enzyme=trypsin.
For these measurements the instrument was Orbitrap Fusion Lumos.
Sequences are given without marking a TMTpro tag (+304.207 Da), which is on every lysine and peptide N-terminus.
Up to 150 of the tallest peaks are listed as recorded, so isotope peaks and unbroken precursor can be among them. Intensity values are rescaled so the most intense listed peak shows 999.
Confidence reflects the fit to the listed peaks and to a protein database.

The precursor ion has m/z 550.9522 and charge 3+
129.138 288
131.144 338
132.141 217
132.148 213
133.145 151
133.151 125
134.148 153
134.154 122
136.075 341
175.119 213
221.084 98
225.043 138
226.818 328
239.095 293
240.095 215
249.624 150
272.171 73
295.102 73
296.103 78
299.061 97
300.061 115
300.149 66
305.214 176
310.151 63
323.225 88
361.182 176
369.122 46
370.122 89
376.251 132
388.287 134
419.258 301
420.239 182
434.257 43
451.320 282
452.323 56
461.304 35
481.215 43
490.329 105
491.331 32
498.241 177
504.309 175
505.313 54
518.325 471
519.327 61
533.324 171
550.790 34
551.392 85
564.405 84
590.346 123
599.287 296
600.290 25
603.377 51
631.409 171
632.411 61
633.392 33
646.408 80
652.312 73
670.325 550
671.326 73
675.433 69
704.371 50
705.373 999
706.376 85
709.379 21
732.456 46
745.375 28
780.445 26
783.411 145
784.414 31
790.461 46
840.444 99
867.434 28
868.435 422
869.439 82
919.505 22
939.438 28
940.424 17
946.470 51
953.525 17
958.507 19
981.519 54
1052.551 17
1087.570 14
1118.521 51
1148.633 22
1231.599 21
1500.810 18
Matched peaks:
129.138 → tag reporter
131.144 → tag reporter
132.141 → tag reporter
132.148 → tag reporter
133.145 → tag reporter
133.151 → tag reporter
134.148 → tag reporter
134.154 → tag reporter
136.075 → immonium Y
175.119 → y1
249.624 → y4^2
300.149 → y5^2
305.214 → cleaved tag
310.151 → internal ATH
361.182 → y3
420.239 → b1
481.215 → y4-17
498.241 → y4
533.324 → b2
590.346 → b3
599.287 → y5
600.290 → y5+i
652.312 → y6-18
670.325 → y6
671.326 → y6+i
705.373 → b4
706.376 → b4+i
783.411 → y7
784.414 → y7+i
840.444 → a5
868.435 → b5
869.439 → b5+i
946.470 → y8
953.525 → a6
981.519 → b6
1052.551 → b7
1118.521 → y10
1231.599 → y11
Assignment: DLGDYLATHADR
Reliability: confident
Theoretical neutral mass: 1649.8334 Da; Error: +0.8 ppm; Intensity explained: 59%; Bonds covered: 10 of 11; Precursor neutral mass: 1649.835 Da; Residues the ladder does not order: A10-D11